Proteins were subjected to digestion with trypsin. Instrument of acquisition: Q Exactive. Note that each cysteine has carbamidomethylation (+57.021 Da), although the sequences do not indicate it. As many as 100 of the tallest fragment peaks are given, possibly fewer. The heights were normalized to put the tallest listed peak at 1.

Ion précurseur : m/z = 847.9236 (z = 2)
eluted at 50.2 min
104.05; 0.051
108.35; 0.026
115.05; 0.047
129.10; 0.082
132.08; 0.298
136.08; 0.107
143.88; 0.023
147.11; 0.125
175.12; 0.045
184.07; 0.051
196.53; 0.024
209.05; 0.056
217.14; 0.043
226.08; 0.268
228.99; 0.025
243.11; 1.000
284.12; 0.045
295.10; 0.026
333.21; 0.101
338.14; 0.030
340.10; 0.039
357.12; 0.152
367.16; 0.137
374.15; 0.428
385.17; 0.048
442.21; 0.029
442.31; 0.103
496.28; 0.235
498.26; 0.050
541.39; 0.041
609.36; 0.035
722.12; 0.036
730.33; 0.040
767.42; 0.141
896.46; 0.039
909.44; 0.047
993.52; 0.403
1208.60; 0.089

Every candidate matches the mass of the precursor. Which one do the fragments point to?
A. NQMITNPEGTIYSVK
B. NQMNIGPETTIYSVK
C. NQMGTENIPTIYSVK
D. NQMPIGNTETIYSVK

Selected: A, NQMITNPEGTIYSVK. How many b and y ions match? 10 for A, 6 for B, 6 for C and 6 for D.

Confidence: secure, 99%
Assigned peaks: 104.05 [M immonium]; 129.10 [y1-H2O]; 136.08 [Y immonium]; 147.11 [y1]; 226.08 [b2-NH3]; 243.11 [b2]; 284.12 [int. PEG]; 333.21 [y3]; 357.12 [b3-NH3]; 374.15 [b3]; 385.17 [int. PEGT]; 496.28 [y4]; 609.36 [y5]; 767.42 [y7]; 896.46 [y8]; 993.52 [y9]; 1208.60 [y11]